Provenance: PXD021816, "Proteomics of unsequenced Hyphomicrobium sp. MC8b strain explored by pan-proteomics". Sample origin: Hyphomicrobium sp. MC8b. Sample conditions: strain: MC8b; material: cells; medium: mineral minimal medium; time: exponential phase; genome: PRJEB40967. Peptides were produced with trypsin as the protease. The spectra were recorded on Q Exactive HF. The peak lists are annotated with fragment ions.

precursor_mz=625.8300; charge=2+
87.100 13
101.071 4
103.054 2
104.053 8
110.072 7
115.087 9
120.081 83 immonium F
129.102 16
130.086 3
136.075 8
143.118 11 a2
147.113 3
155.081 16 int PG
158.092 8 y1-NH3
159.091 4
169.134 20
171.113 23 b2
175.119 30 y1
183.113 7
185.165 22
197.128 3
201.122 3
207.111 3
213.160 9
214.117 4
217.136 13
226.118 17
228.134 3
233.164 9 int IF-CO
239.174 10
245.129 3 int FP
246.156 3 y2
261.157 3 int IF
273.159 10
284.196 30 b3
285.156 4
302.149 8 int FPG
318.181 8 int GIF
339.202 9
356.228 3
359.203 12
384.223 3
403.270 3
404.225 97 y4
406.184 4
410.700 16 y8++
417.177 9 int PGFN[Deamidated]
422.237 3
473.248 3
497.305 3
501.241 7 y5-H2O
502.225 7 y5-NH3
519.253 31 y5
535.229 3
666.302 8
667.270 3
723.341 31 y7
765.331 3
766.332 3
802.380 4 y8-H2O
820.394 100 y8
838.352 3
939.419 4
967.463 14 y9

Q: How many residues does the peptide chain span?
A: Length: 12 residues.

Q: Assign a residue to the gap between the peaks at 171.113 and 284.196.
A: A gap of 113.083 fits leucine or isoleucine (L/I), residue mass 113.084.

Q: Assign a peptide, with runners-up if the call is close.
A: LGIFPGFN[Deamidated]GTAR (confidence 0.99)

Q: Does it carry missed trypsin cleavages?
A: No.

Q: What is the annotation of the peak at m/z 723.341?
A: What appears at m/z 723.341 is y7, namely the last 7 residues (GFNGTAR), charge 1+.

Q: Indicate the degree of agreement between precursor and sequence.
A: Since the calculated m/z is 625.8300, the error works out to -0.1 ppm.

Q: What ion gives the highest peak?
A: That's y8 at m/z 820.394, in other words the last 8 residues (PGFNGTAR), charge 1+.